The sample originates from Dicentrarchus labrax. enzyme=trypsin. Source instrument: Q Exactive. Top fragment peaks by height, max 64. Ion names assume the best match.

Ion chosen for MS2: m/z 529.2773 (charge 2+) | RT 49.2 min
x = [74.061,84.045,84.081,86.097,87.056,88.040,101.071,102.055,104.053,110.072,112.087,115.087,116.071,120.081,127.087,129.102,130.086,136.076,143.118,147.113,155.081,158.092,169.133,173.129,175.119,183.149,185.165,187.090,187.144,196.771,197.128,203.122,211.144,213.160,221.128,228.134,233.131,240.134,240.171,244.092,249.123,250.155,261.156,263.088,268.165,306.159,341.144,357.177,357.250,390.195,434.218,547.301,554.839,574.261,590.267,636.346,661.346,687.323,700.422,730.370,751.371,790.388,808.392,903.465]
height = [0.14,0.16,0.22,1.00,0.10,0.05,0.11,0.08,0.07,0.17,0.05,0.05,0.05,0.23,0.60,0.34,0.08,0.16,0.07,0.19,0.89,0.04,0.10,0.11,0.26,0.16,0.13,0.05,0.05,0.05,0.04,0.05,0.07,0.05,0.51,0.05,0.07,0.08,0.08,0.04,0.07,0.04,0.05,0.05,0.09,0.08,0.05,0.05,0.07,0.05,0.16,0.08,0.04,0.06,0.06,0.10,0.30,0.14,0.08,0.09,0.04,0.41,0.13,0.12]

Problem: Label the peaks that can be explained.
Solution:
175.12 y1
306.16 y2
434.22 y3
547.30 y4
661.35 y5
790.39 y6
903.47 y7
155.08 b2
268.17 b3
158.09 y1-NH3
250.16 b3-H2O
127.09 a2
240.17 a3
183.15 internal PI-CO
211.14 internal PI
228.13 internal NI
244.09 internal EN
357.18 internal IEN
84.05 E-H2O immonium
86.10 L/I immonium
87.06 N immonium
101.07 Q immonium
102.06 E immonium
104.05 M immonium
112.09 R-NH3 immonium

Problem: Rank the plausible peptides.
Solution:
- GPIENIQMR: 99%

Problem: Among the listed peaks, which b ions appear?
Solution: b2 and b3.

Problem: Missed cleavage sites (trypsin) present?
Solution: Zero missed sites.

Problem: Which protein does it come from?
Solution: Small RNA binding exonuclease protection factor La (ssb, A0A8C4IQ95), residues 133 to 141.

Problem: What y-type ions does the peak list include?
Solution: y1, y2, y3, y4, y5, y6 and y7.